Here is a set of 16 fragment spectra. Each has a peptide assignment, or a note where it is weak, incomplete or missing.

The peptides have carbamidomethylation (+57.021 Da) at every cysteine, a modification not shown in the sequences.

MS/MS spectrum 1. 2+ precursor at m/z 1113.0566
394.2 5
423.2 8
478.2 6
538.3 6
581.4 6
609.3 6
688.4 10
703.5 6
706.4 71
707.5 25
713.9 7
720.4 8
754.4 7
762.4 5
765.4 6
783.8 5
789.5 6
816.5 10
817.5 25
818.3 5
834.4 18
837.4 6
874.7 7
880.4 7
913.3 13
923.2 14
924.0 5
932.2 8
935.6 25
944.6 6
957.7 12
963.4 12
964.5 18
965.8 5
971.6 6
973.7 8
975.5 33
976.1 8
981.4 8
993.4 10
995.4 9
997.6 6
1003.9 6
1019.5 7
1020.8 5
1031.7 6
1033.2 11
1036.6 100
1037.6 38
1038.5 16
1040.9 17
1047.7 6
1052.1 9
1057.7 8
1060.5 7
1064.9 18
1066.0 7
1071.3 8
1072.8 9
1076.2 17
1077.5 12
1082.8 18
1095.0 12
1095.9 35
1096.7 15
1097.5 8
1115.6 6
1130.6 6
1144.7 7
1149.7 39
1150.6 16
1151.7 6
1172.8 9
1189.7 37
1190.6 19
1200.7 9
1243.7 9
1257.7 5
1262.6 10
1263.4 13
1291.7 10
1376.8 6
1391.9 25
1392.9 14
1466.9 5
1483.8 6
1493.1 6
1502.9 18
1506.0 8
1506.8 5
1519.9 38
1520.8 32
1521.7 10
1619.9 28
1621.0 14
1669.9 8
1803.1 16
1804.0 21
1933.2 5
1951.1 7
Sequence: IYSNKNNELITTQPADFEK (prob. 99%)
Annotation:
1036.6,y9
706.4,y6
1149.7,y10
1037.6,y9 iso1
1519.9,b13
1189.7,b10
975.5,y17^2+ or b17^2+
1520.8,b13 iso1
1619.9,y14
1391.9,y12 or b12
707.5,y6 iso1
935.6,y8
817.5,b7-17 or y7-17
1804.0,b16 iso1
1190.6,b10 iso1
834.4,y7 or b7
1502.9,b13-17
1803.1,b16
1150.6,y10 iso1
1621.0,y14 iso1
963.4,b8
688.4,y6-18
1262.6,y11
816.5,b7-18 or y7-18
1669.9,b15-18
1506.0,y13
423.2,y3
720.4,b6
1019.5,y9-17
874.7,y15^2+
609.3,y5
703.5,b6-17
478.2,b4
538.3,y4
1506.8,y13 iso1
1933.2,b17-17

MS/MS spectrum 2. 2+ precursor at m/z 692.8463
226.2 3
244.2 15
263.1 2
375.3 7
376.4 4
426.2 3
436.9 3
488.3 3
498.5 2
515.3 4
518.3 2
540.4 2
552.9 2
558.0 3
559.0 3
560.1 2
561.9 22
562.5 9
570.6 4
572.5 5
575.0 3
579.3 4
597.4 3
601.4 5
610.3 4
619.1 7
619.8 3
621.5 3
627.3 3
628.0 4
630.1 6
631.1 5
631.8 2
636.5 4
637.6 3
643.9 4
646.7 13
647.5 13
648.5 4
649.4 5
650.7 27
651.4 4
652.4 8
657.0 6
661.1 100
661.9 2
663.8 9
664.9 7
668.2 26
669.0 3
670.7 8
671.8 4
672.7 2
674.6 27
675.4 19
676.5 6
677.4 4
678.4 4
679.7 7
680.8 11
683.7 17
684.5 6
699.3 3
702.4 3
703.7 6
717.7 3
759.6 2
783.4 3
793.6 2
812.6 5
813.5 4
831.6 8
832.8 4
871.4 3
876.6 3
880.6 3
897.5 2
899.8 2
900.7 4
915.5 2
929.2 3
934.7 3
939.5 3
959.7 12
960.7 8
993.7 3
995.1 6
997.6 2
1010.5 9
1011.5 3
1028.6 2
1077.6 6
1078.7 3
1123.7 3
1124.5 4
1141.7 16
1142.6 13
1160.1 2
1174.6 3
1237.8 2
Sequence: M(+15.99)DYKETLLMPK (prob. 99%)
Annotation:
561.9,y9^2+
683.7,precursor-18^2+
1141.7,b9
244.2,y2
1142.6,b9 iso1
959.7,y8
1010.5,b8
831.6,y7
960.7,y8 iso1
375.3,y3
426.2,b3
702.4,y6
226.2,y2-18
1123.7,b9-18
1011.5,b8 iso1
488.3,y4
897.5,b7
263.1,b2

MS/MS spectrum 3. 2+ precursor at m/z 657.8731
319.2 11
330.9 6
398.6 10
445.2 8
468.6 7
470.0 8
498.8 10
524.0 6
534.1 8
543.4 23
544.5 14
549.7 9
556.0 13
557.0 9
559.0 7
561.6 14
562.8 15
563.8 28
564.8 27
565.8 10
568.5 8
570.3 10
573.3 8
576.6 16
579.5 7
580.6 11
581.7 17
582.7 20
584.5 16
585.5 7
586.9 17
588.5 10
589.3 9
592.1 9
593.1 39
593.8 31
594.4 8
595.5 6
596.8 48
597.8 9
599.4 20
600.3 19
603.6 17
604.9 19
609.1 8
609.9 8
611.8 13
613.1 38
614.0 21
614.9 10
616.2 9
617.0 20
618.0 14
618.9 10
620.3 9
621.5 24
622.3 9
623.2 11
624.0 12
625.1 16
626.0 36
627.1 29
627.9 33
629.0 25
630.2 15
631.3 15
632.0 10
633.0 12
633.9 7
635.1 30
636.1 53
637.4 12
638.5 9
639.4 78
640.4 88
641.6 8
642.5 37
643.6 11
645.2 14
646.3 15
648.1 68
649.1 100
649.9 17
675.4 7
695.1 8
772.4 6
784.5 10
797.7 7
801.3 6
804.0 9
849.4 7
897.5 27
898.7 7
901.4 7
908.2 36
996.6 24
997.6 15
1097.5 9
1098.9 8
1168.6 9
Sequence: RIAEEQGLVTAK (prob. 90%)
Annotation:
649.1,precursor-18^2+
897.5,b8
996.6,b9
599.4,b5
997.6,b9 iso1
319.2,y3
588.5,y6
784.5,b7
1097.5,b10
1168.6,b11
898.7,b8 iso1

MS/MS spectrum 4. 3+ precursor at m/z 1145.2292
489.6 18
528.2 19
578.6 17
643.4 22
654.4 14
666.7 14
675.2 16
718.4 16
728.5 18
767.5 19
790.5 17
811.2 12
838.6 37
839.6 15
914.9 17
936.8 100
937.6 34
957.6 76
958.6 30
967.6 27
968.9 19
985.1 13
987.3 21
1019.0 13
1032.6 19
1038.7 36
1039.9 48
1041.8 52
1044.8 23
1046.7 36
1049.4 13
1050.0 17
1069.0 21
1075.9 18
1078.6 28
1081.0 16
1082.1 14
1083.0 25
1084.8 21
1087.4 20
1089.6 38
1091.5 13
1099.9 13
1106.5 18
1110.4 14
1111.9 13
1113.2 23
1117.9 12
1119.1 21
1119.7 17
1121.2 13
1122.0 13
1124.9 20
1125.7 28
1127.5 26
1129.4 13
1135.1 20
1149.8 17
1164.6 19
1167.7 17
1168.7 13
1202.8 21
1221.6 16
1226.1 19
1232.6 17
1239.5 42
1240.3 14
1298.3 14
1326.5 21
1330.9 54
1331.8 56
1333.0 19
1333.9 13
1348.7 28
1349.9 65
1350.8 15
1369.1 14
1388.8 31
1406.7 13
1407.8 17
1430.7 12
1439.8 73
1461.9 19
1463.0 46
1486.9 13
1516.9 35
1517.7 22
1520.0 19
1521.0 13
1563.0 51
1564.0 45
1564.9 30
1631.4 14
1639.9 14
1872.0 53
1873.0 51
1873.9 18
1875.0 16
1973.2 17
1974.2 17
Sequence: RSENGVISNPFFLTPEESVYEAEALMGKYR (prob. 90%)
Annotation:
936.8,y16^2+
957.6,b9
1331.8,b12-17
1330.9,y11
1872.0,y16
1873.0,y16 iso1
1563.0,b14
1564.0,b14 iso1
1239.5,y21^2+
838.6,y7
1038.7,y9
1516.9,y13
958.6,b9 iso1
1348.7,b12
967.6,y8
1517.7,y13 iso1
643.4,b6
987.3,y17^2+
767.5,y6
1333.0,b12-17 iso1
528.2,b10^2+
1461.9,b13
1973.2,y17
1974.2,y17 iso1
1167.7,y10
675.2,b12^2+
839.6,y7 iso1
654.4,y5
1168.7,y10 iso1

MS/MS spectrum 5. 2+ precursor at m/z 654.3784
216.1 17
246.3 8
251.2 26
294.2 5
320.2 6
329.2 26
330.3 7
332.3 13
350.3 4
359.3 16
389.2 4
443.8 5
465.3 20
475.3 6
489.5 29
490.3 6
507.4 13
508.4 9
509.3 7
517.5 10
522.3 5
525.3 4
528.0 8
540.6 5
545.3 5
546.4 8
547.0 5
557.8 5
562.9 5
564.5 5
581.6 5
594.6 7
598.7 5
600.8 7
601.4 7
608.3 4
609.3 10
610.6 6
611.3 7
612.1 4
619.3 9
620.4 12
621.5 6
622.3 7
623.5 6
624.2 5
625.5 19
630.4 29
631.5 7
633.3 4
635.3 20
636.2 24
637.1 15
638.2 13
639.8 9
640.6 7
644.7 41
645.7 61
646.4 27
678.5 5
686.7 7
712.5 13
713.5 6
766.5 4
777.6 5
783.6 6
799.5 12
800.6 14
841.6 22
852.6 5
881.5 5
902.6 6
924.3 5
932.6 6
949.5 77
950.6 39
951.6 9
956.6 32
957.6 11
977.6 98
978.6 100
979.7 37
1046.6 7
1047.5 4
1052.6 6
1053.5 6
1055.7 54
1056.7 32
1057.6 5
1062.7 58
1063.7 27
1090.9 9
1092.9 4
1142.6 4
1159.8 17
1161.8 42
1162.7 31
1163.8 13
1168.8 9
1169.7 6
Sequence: RVNFLFGDIVK (prob. 40%); RVNFLFGDLVK (prob. 20%)
The I/L forms fit the peaks equally well.
Annotation (best match):
949.5,b8
645.7,precursor-18^2+
1062.7,b9
1161.8,b10
950.6,b8 iso1
1162.7,b10 iso1
630.4,b5
489.5,a4
1063.7,b9 iso1
359.3,y3
517.5,b4
246.3,y2
631.5,b5 iso1
932.6,b8-17
1052.6,y9
678.5,y6
777.6,b6

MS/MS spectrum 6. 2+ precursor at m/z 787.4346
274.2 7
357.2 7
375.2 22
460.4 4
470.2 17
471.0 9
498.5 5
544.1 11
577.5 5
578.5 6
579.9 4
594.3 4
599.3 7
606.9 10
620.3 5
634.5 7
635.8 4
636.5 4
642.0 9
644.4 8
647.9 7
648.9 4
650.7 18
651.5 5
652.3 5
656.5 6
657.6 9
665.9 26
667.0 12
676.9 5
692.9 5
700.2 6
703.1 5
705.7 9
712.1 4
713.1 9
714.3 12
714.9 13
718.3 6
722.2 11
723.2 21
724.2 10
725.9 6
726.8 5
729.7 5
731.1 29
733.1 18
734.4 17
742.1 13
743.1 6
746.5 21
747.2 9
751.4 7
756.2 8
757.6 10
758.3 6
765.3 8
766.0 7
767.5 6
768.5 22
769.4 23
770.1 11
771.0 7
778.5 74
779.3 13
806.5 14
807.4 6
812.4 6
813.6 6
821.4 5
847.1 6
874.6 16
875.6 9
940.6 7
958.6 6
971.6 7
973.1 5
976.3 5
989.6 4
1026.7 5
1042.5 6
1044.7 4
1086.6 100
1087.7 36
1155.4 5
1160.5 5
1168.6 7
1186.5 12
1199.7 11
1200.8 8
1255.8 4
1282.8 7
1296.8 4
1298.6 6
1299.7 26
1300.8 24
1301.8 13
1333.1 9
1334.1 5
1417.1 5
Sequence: unknown

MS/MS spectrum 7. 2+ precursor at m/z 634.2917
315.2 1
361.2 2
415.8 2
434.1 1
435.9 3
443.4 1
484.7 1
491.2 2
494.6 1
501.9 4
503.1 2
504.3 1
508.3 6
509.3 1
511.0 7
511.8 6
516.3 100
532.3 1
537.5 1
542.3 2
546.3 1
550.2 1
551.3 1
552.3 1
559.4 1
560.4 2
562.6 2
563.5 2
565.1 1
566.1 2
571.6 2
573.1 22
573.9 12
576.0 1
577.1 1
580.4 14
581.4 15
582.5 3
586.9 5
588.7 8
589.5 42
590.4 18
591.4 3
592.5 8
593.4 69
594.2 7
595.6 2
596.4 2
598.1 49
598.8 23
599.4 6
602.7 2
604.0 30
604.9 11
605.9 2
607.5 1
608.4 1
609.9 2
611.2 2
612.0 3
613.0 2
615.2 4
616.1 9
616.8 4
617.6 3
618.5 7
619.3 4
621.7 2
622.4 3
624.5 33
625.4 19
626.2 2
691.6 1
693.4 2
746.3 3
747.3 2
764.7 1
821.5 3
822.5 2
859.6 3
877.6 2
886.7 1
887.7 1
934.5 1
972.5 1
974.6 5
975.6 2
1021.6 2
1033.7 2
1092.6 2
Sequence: none found

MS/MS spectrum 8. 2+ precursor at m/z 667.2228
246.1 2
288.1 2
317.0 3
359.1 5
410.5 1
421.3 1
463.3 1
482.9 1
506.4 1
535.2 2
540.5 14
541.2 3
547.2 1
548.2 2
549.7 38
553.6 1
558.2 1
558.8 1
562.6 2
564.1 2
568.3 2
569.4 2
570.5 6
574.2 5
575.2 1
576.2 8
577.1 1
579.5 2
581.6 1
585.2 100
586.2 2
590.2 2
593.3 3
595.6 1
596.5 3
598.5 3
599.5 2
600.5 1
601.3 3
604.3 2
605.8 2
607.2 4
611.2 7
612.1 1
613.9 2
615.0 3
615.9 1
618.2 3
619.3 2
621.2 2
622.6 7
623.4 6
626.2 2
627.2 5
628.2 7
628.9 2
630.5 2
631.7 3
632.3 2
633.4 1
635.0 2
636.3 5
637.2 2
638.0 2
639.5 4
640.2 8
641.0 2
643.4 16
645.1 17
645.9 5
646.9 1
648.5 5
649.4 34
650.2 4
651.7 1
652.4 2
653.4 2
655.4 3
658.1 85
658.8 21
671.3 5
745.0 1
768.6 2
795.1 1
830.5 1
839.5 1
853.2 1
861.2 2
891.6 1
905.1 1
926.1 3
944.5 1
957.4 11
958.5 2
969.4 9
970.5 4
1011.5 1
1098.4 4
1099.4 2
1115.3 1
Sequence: unknown

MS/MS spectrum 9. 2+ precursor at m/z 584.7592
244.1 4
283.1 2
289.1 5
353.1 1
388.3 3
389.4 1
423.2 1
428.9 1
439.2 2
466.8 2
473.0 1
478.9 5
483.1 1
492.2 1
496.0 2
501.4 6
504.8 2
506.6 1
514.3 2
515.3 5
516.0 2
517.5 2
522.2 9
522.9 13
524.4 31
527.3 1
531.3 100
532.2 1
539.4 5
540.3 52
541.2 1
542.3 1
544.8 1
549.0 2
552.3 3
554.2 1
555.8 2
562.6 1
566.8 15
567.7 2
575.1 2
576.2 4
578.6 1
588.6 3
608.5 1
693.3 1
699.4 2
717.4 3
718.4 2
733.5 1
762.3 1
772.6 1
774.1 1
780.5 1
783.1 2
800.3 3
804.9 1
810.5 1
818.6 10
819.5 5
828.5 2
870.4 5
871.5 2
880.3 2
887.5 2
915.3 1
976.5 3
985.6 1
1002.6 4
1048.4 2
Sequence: unknown

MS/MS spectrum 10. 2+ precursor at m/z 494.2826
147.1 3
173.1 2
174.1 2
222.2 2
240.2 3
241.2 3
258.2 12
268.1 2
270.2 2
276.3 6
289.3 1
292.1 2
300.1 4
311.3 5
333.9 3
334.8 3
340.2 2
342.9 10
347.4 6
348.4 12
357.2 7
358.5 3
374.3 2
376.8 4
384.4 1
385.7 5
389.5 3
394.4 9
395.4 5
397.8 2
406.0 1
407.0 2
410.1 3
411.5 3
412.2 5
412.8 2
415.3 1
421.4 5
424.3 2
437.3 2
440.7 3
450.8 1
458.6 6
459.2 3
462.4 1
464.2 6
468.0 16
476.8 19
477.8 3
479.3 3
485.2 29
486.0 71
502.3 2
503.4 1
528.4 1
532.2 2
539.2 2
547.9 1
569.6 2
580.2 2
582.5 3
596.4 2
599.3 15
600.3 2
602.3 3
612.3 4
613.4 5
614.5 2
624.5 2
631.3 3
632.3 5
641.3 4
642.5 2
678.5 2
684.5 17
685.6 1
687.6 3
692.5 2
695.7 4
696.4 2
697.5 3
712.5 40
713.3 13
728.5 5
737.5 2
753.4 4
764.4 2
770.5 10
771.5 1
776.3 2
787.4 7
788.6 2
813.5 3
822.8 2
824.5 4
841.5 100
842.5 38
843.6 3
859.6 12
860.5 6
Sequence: SLRQNLEK (prob. 98%)
Annotation:
841.5,b7
712.5,b6
842.5,b7 iso1
684.5,a6
599.3,b5
713.3,b6 iso1
258.2,y2-18
770.5,y6-17
394.4,y6^2+
357.2,b3
787.4,y6
276.3,y2
613.4,y5-18
824.5,b7-17
147.1,y1
631.3,y5
614.5,y5-18 iso1
340.2,b3-17
600.3,b5 iso1
788.6,y6 iso1
771.5,y6-17 iso1

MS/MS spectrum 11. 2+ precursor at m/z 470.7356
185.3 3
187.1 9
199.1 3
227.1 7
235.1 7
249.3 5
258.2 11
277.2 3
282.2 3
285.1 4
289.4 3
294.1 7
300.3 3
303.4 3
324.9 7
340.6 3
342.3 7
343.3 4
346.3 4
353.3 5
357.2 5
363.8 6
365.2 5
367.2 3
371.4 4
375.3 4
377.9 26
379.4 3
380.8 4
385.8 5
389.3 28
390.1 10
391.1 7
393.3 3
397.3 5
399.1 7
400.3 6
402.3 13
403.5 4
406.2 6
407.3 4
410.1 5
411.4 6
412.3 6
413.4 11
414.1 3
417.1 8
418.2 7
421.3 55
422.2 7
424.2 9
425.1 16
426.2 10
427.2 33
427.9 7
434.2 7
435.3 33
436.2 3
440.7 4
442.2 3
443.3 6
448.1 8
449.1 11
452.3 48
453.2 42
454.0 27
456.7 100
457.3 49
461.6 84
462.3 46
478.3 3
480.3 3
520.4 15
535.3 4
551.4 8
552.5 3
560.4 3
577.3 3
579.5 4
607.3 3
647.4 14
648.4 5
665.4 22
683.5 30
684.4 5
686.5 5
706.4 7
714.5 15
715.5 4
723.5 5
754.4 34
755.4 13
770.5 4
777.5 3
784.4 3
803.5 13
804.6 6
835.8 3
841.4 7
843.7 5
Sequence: unknown

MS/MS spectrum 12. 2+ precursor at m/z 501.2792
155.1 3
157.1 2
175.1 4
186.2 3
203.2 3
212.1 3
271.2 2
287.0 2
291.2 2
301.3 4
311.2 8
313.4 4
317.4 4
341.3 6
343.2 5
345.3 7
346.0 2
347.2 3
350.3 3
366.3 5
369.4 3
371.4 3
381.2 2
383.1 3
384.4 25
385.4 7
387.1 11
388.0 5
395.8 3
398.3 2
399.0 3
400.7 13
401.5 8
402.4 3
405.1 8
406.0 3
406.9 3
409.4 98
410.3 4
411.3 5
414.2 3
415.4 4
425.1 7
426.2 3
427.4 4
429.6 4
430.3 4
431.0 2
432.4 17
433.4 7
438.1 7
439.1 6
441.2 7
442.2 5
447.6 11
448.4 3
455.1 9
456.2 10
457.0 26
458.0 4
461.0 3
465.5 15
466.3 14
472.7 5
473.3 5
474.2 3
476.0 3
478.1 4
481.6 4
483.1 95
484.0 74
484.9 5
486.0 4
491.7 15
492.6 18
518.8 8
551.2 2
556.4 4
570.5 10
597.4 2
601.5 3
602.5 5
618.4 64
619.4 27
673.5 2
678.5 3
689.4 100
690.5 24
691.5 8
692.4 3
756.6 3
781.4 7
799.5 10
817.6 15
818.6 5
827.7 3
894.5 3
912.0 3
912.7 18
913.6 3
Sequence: none found

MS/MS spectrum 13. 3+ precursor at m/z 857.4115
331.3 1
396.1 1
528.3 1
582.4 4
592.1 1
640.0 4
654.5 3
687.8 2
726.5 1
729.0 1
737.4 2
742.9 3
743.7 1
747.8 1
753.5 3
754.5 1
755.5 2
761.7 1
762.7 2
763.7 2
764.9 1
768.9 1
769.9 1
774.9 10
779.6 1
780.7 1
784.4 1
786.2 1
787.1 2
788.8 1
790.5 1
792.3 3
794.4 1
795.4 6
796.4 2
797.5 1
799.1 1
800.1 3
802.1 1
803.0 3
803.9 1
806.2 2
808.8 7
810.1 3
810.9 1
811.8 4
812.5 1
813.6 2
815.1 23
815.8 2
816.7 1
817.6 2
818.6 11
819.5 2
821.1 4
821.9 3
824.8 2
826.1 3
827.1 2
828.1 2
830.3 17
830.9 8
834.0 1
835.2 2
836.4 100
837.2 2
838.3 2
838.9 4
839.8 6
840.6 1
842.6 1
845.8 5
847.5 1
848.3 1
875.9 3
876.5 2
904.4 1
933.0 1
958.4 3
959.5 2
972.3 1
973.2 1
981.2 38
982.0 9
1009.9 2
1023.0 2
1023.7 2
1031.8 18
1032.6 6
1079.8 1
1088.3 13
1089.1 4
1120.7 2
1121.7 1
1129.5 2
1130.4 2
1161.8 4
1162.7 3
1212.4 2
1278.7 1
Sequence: M(+15.99)TM(+15.99)ITPIDKNDDELLNSFERR (prob. 99%)
Annotation:
981.2,y16^2+
1031.8,y17^2+
1088.3,y18^2+
818.6,y13^2+
774.9,y19^3+
1161.8,y19^2+
640.0,y10^2+
875.9,y14^2+
1120.7,b19^2+

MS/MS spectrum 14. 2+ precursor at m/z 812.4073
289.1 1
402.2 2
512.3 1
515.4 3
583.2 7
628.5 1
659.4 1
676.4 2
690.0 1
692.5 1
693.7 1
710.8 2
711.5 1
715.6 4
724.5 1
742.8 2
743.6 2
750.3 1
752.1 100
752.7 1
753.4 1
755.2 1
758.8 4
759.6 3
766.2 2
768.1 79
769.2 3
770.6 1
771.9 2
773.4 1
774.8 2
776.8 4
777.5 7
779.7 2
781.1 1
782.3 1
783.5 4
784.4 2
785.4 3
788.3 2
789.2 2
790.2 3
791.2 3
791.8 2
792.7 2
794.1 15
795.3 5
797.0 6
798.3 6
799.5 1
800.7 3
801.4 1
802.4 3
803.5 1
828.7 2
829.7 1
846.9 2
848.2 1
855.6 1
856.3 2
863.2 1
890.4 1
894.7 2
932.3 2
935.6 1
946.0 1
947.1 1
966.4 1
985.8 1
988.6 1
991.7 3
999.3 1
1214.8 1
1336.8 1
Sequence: no reliable match

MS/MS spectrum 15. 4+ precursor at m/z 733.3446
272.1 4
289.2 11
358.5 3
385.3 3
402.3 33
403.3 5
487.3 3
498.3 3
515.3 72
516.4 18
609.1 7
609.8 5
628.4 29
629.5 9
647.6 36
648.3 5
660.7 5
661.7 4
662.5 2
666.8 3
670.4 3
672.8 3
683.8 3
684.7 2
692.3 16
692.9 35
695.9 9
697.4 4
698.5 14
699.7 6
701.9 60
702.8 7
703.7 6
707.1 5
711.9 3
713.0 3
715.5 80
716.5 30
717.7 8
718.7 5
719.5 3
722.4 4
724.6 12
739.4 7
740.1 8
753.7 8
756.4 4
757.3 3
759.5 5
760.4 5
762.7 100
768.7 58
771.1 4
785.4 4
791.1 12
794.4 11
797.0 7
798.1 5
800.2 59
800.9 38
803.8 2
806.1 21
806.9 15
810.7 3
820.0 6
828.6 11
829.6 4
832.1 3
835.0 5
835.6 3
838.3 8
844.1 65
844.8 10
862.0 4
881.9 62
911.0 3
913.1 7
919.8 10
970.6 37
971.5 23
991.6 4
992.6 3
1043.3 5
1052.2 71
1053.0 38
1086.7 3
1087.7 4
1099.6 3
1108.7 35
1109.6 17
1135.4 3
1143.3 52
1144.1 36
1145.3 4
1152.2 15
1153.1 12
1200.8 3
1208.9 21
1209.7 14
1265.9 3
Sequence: unknown

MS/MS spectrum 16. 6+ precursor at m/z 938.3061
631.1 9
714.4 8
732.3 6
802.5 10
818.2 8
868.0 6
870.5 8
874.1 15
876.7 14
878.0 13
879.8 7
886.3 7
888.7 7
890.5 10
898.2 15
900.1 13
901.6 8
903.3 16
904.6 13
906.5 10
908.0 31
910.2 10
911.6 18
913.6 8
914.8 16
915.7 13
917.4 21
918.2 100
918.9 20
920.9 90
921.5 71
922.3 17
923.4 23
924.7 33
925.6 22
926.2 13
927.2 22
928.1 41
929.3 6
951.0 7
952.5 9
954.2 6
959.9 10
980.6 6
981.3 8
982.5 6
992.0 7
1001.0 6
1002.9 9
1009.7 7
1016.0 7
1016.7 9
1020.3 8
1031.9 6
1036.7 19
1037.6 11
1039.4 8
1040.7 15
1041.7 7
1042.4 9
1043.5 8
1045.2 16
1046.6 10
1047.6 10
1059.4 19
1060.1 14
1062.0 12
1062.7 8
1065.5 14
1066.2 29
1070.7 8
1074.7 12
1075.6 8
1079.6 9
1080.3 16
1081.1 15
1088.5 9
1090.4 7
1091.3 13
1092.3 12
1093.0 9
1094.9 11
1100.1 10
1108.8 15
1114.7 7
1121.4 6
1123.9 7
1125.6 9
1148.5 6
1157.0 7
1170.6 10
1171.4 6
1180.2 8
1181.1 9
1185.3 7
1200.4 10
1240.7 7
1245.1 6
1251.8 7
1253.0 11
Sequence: unidentified

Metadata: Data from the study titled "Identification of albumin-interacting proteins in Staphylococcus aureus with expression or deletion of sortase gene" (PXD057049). Taxonomy: Staphylococcus aureus. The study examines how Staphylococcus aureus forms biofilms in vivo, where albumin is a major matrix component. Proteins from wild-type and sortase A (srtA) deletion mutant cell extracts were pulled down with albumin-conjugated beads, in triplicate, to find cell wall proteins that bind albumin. Recorded for this sample: genotype: srtA deletion; treatment: albumin bait; extract: albumin pull-down. The proteins had been digested by trypsin. Setup: LTQ Orbitrap Elite, CID. Fragments were measured at unit resolution, so match them within 0.5 m/z.